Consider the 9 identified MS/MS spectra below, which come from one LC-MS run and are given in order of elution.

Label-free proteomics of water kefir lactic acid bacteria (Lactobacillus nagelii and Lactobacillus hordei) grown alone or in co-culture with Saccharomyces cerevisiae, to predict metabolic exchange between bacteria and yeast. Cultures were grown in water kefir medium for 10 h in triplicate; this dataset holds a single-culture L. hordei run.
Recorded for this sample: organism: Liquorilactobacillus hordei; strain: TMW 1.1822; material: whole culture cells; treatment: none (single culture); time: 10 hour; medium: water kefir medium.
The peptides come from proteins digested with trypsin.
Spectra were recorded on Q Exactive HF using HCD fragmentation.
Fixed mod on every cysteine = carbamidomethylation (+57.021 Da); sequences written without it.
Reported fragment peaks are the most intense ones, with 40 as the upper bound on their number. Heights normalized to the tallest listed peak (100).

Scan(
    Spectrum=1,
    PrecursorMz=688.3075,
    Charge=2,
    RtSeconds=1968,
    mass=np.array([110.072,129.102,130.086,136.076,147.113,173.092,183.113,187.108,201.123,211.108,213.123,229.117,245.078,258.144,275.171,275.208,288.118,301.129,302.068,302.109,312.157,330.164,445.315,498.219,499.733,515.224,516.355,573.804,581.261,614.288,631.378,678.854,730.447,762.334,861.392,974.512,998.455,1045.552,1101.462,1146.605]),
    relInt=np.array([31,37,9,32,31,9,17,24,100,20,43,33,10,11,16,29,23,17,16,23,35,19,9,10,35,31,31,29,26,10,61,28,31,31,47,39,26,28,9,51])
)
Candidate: DVYHVDENEQK
Estimated probability: 99%
Close rivals: none found
Ions assigned: {"861.392": "y_7", "129.102": "y_1-H2O", "499.733": "y_8^2+", "136.076": "imm Y", "762.334": "y_6", "147.113": "y_1", "515.224": "b_4", "110.072": "imm H", "581.261": "y_9^2+", "998.455": "y_8", "187.108": "a_2", "275.171": "y_2", "258.144": "y_2-NH3", "614.288": "b_5", "130.086": "y_1-NH3", "1101.462": "b_9"}

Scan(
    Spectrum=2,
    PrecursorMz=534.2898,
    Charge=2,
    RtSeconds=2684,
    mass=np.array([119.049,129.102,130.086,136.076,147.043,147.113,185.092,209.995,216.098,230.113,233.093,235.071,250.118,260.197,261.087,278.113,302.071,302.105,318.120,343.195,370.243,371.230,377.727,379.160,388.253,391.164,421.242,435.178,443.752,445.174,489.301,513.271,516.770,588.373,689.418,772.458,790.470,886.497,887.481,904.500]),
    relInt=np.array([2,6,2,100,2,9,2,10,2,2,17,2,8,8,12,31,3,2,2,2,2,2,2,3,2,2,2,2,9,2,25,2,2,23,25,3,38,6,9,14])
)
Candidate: YNTTVTQLK
Estimated probability: 99%
Close rivals: none found
Ions assigned: {"136.076": "imm Y", "790.470": "y_7", "278.113": "b_2", "689.418": "y_6", "489.301": "y_4", "588.373": "y_5", "904.500": "y_8", "261.087": "b_2-NH3", "443.752": "y_8-H2O^2+", "147.113": "y_1", "887.481": "y_8-NH3", "250.118": "a_2", "260.197": "y_2", "129.102": "y_1-H2O", "886.497": "y_8-H2O", "379.160": "b_3", "772.458": "y_7-H2O", "370.243": "y_3-H2O", "388.253": "y_3", "230.113": "int. TQ", "130.086": "y_1-NH3", "216.098": "int. NT", "371.230": "y_3-NH3", "343.195": "int. TQL"}

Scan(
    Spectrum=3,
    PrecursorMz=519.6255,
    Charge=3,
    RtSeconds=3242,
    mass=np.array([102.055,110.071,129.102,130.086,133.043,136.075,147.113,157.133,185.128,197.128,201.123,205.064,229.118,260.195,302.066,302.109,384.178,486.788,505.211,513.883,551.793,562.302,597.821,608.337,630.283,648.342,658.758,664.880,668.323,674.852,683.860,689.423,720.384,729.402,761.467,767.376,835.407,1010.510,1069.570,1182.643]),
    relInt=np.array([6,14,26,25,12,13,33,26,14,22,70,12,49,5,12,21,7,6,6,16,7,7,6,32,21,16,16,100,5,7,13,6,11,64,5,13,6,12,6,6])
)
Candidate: VEIIRPSETNTGLK
Estimated probability: 90%
Close rivals: none found
Ions assigned: {"664.880": "y_12^2+", "201.123": "a_2", "729.402": "y_13^2+", "229.118": "b_2", "147.113": "y_1", "608.337": "y_11^2+", "129.102": "y_1-H2O", "130.086": "y_1-NH3", "551.793": "y_10^2+", "102.055": "imm E", "260.195": "y_2"}

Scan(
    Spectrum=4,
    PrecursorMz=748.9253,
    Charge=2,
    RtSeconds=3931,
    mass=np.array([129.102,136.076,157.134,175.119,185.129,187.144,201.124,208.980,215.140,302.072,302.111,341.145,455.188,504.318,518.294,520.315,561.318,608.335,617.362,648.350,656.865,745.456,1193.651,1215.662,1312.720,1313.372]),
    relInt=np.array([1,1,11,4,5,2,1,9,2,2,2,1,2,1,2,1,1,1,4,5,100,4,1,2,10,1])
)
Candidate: AIPGGENLKVTLER
Estimated probability: 90%
Close rivals: none found
Ions assigned: {"656.865": "y_12^2+", "157.134": "a_2", "1312.720": "y_12", "185.129": "b_2", "648.350": "y_12-NH3^2+", "175.119": "y_1", "745.456": "y_6", "617.362": "y_5", "518.294": "y_4", "1215.662": "y_11", "187.144": "int. TL-CO", "455.188": "int. PGGEN", "215.140": "int. TL", "201.124": "int. VT", "608.335": "y_11^2+", "341.145": "int. PGGE"}

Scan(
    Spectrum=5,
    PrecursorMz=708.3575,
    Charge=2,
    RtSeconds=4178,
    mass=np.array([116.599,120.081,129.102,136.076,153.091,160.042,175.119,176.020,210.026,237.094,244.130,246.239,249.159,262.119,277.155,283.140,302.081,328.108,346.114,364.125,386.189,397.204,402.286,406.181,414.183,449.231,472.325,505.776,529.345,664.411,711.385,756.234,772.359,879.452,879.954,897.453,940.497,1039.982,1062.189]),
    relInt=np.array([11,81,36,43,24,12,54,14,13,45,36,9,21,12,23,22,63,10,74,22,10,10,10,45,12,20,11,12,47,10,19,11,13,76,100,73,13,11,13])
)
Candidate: [Gln->pyro-Glu]-QFFIGEGHDVKR
Estimated probability: 90%
Close rivals: none found
Ions assigned: {"120.081": "imm F", "879.452": "y_8-H2O", "897.453": "y_8", "175.119": "y_1", "406.181": "b_3", "449.231": "y_8^2+", "711.385": "y_6", "505.776": "y_9^2+", "402.286": "y_3"}

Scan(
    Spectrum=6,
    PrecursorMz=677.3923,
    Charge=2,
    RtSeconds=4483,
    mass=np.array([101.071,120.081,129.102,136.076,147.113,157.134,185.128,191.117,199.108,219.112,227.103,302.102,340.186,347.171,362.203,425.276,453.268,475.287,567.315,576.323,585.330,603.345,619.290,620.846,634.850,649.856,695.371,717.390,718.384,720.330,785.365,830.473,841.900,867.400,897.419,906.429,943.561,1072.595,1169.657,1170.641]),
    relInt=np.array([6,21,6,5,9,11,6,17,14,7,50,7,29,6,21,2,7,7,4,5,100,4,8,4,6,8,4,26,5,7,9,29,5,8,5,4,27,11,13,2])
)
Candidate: LAPEIINQISQK
Estimated probability: 99%
Close rivals: none found
Ions assigned: {"585.330": "y_10^2+", "227.103": "int. PE", "340.186": "int. PEI", "830.473": "y_7", "943.561": "y_8", "717.390": "y_6", "362.203": "y_3", "199.108": "int. PE-CO", "1169.657": "y_10", "1072.595": "y_9", "157.134": "a_2", "147.113": "y_1", "475.287": "y_4", "453.268": "int. PEII", "101.071": "imm Q", "185.128": "b_2", "129.102": "y_1-H2O", "576.323": "y_10-H2O^2+", "620.846": "y_11^2+", "567.315": "int. PEIIN", "603.345": "y_5", "695.371": "int. PEIINQ"}

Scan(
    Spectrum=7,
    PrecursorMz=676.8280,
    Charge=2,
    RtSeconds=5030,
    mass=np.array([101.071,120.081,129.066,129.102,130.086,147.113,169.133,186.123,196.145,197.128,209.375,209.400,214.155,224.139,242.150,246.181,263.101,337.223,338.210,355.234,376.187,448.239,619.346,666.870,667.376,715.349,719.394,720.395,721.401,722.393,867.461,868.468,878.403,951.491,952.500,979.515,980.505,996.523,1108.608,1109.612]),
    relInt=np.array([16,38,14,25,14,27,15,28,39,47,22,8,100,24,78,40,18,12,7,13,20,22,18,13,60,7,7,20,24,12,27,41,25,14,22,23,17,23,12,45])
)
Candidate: FDLVYYYQNK
Estimated probability: 90%
Close rivals: none found
Ions assigned: {"120.081": "imm F", "147.113": "y_1", "129.102": "y_1-H2O", "878.403": "y_6", "376.187": "b_3", "263.101": "b_2", "101.071": "imm Q", "130.086": "y_1-NH3", "715.349": "y_5"}

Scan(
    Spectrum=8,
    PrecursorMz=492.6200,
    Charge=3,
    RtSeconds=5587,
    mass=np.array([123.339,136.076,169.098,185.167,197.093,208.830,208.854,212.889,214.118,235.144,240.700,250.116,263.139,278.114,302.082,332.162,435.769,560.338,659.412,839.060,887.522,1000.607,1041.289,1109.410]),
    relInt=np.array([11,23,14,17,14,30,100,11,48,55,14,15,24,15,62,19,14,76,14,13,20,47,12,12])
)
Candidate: VNYVLDLVGLKDK
Estimated probability: 90%
Close rivals: none found
Ions assigned: {"560.338": "y_5", "214.118": "b_2", "1000.607": "y_9", "136.076": "imm Y", "887.522": "y_8", "197.093": "b_2-NH3", "659.412": "y_6"}

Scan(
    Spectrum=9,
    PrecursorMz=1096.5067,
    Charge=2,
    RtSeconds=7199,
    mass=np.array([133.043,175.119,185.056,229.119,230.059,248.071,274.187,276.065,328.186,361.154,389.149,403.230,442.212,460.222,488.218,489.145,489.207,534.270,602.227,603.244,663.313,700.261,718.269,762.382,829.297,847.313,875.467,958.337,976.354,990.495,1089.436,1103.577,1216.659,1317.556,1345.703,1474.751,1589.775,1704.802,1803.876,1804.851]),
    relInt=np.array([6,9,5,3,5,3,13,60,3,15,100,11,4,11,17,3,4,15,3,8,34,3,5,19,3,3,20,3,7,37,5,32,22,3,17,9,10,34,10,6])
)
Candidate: CDLVDDEELLDLVEMEVR
Estimated probability: 99%
Close rivals: none found
Ions assigned: {"389.149": "b_3", "276.065": "b_2", "990.495": "y_8", "1704.802": "y_14", "663.313": "y_5", "1103.577": "y_9", "1216.659": "y_10", "875.467": "y_7", "762.382": "y_6", "488.218": "b_4", "1345.703": "y_11", "361.154": "a_3", "534.270": "y_4", "274.187": "y_2", "460.222": "a_4", "403.230": "y_3", "1803.876": "y_15", "1589.775": "y_13", "1474.751": "y_12", "175.119": "y_1", "603.244": "b_5", "976.354": "b_8", "133.043": "a_1", "718.269": "b_6", "1089.436": "b_9", "847.313": "b_7", "328.186": "int. DLV", "489.145": "int. DDEE", "829.297": "b_7-H2O", "958.337": "b_8-H2O", "700.261": "b_6-H2O", "1317.556": "b_11", "229.119": "int. DL", "248.071": "a_2"}